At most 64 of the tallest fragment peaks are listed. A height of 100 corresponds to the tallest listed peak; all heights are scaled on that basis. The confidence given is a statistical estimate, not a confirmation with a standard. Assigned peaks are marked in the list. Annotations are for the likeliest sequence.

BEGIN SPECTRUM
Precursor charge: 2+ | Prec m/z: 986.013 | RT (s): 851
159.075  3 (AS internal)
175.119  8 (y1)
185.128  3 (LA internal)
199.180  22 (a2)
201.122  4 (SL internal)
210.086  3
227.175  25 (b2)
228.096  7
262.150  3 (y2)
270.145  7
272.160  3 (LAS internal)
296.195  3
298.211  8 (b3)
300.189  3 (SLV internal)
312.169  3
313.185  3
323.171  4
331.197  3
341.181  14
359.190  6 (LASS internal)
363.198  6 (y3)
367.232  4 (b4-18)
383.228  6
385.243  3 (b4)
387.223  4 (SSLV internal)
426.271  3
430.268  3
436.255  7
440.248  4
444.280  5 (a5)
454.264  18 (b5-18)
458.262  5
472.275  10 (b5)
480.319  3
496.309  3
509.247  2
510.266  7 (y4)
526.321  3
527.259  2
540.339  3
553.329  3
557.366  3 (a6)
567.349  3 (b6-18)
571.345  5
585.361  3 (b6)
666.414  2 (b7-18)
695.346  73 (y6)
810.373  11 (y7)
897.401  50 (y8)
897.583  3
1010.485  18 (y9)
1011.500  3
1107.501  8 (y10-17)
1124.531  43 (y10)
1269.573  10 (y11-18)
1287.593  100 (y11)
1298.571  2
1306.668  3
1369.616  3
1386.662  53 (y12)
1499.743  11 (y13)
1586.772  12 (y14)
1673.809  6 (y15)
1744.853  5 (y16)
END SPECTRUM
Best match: ILASSLVYNISDGQFTSR (very strong)
Modified residues: none
Chemical formula: C87H139N23O29
Calculated monoisotopic mass: 1970.0109 Da
Matched intensity: 83%
Bond coverage: 15 of 17
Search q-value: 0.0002
Precursor neutral mass: 1970.011 Da
Stretches of unproven order: G13-Q14

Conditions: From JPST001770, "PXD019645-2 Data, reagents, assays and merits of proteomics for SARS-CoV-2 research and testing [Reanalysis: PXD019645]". Protease for the digest: trypsin. For these measurements the instrument was Orbitrap Fusion Lumos.